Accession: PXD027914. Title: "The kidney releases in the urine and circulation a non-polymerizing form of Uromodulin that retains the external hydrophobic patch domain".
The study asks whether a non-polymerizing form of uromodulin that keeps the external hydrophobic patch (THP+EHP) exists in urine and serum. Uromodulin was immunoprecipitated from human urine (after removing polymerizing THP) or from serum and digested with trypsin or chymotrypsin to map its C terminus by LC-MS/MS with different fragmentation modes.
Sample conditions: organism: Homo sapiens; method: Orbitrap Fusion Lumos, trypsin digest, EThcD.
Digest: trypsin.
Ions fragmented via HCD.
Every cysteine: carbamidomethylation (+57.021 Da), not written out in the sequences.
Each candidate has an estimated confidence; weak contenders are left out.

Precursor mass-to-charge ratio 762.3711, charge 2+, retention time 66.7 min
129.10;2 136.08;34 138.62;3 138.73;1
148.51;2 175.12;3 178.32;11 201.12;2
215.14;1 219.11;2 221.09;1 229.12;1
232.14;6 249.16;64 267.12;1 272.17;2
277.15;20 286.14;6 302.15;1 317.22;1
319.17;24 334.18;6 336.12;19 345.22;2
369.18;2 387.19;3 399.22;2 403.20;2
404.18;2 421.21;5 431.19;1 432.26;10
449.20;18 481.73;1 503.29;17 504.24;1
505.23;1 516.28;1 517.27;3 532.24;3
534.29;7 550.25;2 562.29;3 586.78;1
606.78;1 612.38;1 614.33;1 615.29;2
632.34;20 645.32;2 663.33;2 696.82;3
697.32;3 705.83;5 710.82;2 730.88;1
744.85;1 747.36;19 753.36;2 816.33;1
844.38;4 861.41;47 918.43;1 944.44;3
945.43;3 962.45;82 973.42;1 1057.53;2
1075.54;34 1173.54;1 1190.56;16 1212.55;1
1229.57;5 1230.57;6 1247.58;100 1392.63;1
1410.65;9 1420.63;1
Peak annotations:
ion	m/z
y1 +R	175.12
y2 +G	232.14
y3 +S	319.17
y4 +I	432.26
y5 +A	503.29
y6 +E	632.34
y7 +D	747.36
y8 +N	861.41
y9 +T	962.45
y9++	481.73
y10 +L	1075.54
y11 +D	1190.56
y12 +G	1247.58
y13 +Y	1410.65
y13++	705.83
b2 +LY	277.15
b3 +G	334.18
b4 +D	449.20
b5 +L	562.29
b6 +T	663.33
y3-NH3	302.15
y6-H2O	614.33
y8-NH3	844.38
y9-H2O	944.44
y9-NH3	945.43
y10-H2O	1057.53
y11-NH3	1173.54
y11-H2O++	586.78
y12-H2O	1229.57
y12-NH3	1230.57
y12-H2O++	615.29
y13-H2O	1392.63
y13-H2O++	696.82
y13-NH3++	697.32
b4-H2O	431.19
b6-H2O	645.32
a2	249.16
a4	421.21
a5	534.29
parent-H2O++	753.36
IS internal	201.12
LT internal	215.14
YG internal	221.09
DL internal	229.12
GDL internal	286.14
YGD internal	336.12
GDLT internal	387.19
Imm-Y	136.08
Possible sequences: {"LYGDLTNDEAISGR": "99%"}
Formula: C64H102N18O25 | Monoisotopic mass: 1522.7264 Da | Mass error: +0.9 ppm | Intensity explained: 91% | Bond coverage: 13 of 13 | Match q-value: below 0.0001 | Observed mass: 1522.728 Da